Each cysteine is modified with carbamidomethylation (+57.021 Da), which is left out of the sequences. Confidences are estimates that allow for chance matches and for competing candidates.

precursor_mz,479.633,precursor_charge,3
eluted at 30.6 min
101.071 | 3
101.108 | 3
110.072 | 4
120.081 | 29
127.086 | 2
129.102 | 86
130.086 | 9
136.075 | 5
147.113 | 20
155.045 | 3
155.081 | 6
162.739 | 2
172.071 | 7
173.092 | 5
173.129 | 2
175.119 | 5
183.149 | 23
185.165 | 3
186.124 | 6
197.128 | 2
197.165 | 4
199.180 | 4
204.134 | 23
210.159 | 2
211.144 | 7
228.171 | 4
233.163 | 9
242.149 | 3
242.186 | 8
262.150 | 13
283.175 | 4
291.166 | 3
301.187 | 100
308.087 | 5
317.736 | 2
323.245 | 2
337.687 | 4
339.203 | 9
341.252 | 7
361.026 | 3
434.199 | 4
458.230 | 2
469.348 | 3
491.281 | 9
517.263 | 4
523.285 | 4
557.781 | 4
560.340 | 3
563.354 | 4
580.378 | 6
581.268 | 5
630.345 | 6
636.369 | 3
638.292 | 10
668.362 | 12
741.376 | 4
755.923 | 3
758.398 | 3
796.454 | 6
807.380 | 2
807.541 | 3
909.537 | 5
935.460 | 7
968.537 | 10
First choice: KVLKPIQLTDPGK
Estimated confidence: 99%
Close rivals: nothing close
Modified residues: none
Matched intensity: 59%
Bonds covered: 9 of 12
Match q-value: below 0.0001
Protein's organism: Homo sapiens
Neutral mass: 1435.877 Da
Ion assignments: 147.113 = y_1, 204.134 = y_2, 301.187 = y_3, 517.263 = y_5, 630.345 = y_6, 758.398 = y_7, 968.537 = y_9, 228.171 = b_2, 341.252 = b_3, 469.348 = b_4, 807.541 = b_7, 129.102 = y_1-H2O, 130.086 = y_1-NH3, 186.124 = y_2-H2O, 283.175 = y_3-H2O, 741.376 = y_7-NH3, 210.159 = b_2-H2O, 211.144 = b_2-NH3, 323.245 = b_3-H2O, 560.340 = b_10-NH3^2, 101.108 = a_1, 339.203 = internal-PIQ, 668.362 = internal-PIQLTD, 101.071 = imm Q

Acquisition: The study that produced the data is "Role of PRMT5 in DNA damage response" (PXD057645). The sample material stems from Homo sapiens. Cleaved with trypsin. Mass spectrometer: Orbitrap Exploris 240. Fragmentation method: HCD.